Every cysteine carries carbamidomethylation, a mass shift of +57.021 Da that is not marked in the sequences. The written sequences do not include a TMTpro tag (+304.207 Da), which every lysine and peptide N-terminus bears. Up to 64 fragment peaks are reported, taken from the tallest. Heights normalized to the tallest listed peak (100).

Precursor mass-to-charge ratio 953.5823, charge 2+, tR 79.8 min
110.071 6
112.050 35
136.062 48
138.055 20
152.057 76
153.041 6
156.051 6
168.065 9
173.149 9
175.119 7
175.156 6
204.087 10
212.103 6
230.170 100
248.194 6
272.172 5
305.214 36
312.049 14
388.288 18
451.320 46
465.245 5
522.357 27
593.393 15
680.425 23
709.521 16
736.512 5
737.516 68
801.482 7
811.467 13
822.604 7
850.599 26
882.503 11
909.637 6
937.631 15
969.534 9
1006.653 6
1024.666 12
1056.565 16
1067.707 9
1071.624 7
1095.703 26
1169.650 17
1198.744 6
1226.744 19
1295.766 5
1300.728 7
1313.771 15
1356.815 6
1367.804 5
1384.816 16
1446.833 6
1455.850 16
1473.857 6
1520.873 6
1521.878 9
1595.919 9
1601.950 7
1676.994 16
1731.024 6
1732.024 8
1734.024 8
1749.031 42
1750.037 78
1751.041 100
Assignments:
  451.32 y1
  522.36 y2
  593.39 y3
  680.43 y4
  811.47 y5
  882.50 y6
  969.53 y7
  1056.57 y8
  1169.65 y9
  737.52 b1
  850.60 b2
  937.63 b3
  1024.67 b4
  1095.70 b5
  1226.74 b6
  1313.77 b7
  1384.82 b8
  1455.85 b9
  1006.65 b4-H2O
  1295.77 b7-H2O
  709.52 a1
  822.60 a2
  909.64 a3
  1067.71 a5
  1198.74 a6
  1356.82 a8
  305.21 tag ion
Call: KLSSAMSAAK (99%)
Modified residues: only the fixed ones; Explained intensity: 40%; Cleavages seen: 9 of 9; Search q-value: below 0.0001; Protein: Malate dehydrogenase, cytoplasmic (MDH1, P40925); Taxon: Homo sapiens; Precursor neutral mass: 1905.150 Da; Stretches of unproven order: none

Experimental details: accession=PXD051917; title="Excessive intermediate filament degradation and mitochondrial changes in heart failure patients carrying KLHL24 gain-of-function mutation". The sample was taken from Homo sapiens. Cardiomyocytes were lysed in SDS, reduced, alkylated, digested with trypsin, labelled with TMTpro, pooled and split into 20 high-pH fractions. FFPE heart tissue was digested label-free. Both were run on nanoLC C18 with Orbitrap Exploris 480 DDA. The peptides come from proteins digested with trypsin. Acquired on Orbitrap Exploris 480 with HCD.